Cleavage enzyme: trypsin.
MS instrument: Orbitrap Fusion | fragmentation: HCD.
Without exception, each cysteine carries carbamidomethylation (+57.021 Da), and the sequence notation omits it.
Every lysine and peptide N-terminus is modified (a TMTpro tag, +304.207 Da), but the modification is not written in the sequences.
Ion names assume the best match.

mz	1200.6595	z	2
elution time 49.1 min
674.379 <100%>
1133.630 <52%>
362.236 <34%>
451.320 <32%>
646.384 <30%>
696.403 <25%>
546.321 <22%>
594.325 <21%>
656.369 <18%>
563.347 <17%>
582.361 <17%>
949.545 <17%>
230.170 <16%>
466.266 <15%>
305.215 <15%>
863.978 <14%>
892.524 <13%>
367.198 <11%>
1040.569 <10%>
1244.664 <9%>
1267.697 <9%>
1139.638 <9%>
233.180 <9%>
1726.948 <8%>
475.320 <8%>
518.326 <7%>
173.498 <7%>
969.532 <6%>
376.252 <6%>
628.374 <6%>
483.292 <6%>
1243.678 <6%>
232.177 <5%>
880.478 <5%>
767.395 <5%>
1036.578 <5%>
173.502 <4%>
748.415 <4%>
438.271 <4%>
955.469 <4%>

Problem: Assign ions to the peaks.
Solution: {"305.215": "intact tag", "362.236": "b1", "367.198": "int. PPTA", "451.320": "y1", "466.266": "int. PPTAV", "518.326": "a3", "546.321": "b3", "582.361": "y2", "594.325": "int. PPTAVQ", "646.384": "a4", "656.369": "b4-H2O", "674.379": "b4", "696.403": "y3", "863.978": "y14(2+)", "892.524": "y5", "949.545": "y6", "969.532": "b7", "1036.578": "y7", "1040.569": "b8", "1133.630": "y8", "1139.638": "b9", "1243.678": "y9-H2O", "1244.664": "y9-NH3", "1267.697": "b10", "1726.948": "y14"}

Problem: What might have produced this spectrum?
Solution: GPSQPPTAVQPSGPVNMK (confidence 99%)

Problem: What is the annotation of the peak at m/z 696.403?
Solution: That's y3 at m/z 696.403, in other words the last 3 residues (NMK), charge 1+.

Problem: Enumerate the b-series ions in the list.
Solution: b1, b3, b4, b7, b8, b9 and b10.